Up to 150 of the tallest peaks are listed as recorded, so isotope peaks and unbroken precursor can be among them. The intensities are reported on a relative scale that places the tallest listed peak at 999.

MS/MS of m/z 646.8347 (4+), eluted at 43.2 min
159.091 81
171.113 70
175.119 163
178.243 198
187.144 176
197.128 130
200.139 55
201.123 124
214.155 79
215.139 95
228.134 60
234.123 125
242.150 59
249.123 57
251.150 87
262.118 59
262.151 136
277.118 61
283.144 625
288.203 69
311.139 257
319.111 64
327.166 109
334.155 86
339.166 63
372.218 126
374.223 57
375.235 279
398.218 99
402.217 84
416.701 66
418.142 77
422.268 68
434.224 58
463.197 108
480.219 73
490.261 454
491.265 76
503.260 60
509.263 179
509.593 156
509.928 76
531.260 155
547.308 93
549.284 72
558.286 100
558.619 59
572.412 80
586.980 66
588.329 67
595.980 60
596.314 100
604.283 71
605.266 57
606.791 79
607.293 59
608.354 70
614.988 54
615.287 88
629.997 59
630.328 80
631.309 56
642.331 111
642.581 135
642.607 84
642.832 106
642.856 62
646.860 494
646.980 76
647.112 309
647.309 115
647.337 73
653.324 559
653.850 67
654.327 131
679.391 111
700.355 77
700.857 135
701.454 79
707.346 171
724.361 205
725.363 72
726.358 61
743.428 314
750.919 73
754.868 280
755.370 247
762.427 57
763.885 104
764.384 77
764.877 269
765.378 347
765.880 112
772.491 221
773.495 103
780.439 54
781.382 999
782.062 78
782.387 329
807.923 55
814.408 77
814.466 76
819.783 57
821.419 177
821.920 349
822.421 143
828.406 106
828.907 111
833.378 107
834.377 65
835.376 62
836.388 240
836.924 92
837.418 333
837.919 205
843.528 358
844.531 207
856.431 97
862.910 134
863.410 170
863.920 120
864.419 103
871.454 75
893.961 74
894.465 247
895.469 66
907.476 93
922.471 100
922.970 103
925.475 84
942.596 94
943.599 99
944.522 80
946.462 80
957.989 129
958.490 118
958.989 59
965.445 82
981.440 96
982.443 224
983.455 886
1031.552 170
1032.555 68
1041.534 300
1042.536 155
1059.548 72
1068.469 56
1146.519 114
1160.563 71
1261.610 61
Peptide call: QLDQHLDLLKHSN(deam)FLGAYDSIR
ID confidence: 0.90
Alternative assignments: none in contention
Mods: deamidation on N13; Molecular formula: C115H178N32O36; Calculated monoisotopic mass: 2583.3082 Da; Precursor mass error: +0.6 ppm; Explained intensity: 33%; Protein's organism: Homo sapiens; Measured neutral mass: 2583.310 Da; Residues the ladder does not order: Q1-L2, D3-L6, D7-N13
Ion assignments:
mz,ion
175.119,y(1)
214.155,a(2)
242.150,b(2)
288.203,y(2)
327.166,y(5)²⁺
339.166,b(3)-H2O
375.235,y(3)
416.701,b(7)-H2O²⁺
490.261,y(4)
491.265,y(4) isotope
604.283,b(5)-H2O
605.266,b(5)-NH3
642.331,prec-H2O⁴⁺
642.581,prec-NH3⁴⁺
642.832,prec-NH3⁴⁺ isotope
653.324,y(5)
654.327,y(5) isotope
724.361,y(6)
725.363,y(6) isotope
763.885,b(13)-NH3²⁺
764.384,b(13)-NH3²⁺ isotope
781.382,y(7)
782.387,y(7) isotope
833.378,b(7)-NH3
834.377,b(7)-NH3 isotope
835.376,b(7)-NH3 2nd isotope
836.924,b(14)-H2O²⁺
837.418,b(14)-NH3²⁺
837.919,b(14)-NH3²⁺ isotope
893.961,b(15)-NH3²⁺
894.465,y(8)
895.469,y(8) isotope
922.471,b(16)-NH3²⁺
922.970,b(16)-NH3²⁺ isotope
925.475,y(16)²⁺
946.462,b(8)-NH3
957.989,b(17)-NH3²⁺
958.490,b(17)-NH3²⁺ isotope
958.989,b(17)-NH3²⁺ 2nd isotope
1041.534,y(9)
1042.536,y(9) isotope
1059.548,b(9)-NH3

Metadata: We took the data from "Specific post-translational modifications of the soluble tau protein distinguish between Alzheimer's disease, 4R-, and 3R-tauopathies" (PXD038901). Material from Homo sapiens was analysed. Experimental condition: material: post mortem brain cortex. The digestion used trypsin. Instrument: Orbitrap Fusion Lumos (fragmentation by HCD).